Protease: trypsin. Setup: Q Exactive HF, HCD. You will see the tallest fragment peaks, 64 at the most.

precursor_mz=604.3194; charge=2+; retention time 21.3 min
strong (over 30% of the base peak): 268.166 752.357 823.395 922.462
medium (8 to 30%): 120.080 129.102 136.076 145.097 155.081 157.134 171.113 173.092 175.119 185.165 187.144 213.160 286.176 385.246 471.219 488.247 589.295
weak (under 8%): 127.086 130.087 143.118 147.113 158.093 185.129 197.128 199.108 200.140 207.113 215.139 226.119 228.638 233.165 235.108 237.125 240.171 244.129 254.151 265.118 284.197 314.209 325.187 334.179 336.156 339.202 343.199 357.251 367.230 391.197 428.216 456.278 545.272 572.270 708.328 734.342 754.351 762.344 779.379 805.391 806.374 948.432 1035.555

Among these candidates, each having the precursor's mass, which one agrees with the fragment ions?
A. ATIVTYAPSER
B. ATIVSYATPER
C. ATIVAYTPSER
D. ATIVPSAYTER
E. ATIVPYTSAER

(C)
b and y ions that find a matching peak: 9 for A, 7 for B, 12 for C, 7 for D and 7 for E.

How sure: 0.99
Peak identities: 136.076 = imm Y, 143.118 = VA-28 internal, 145.097 = a2, 155.081 = b2-18, 158.093 = y1-17, 171.113 = VA internal, 173.092 = b2, 175.119 = y1, 185.165 = IV-28 internal, 187.144 = TI-28 internal, 197.128 = TI-18 internal, 199.108 = TP internal, 207.113 = AY-28 internal, 213.160 = IV internal, 215.139 = TI internal, 235.108 = AY internal, 237.125 = YT-28 internal, 265.118 = YT internal, 268.166 = b3-18, 284.197 = IVA internal, 286.176 = b3, 314.209 = TIV internal, 336.156 = AYT internal, 357.251 = a4, 367.230 = b4-18, 385.246 = b4, 391.197 = y3, 456.278 = b5, 471.219 = y4-17, 488.247 = y4, 572.270 = y5-17, 589.295 = y5, 734.342 = y6-18, 752.357 = y6, 805.391 = y7-18, 806.374 = y7-17, 823.395 = y7, 922.462 = y8, 1035.555 = y9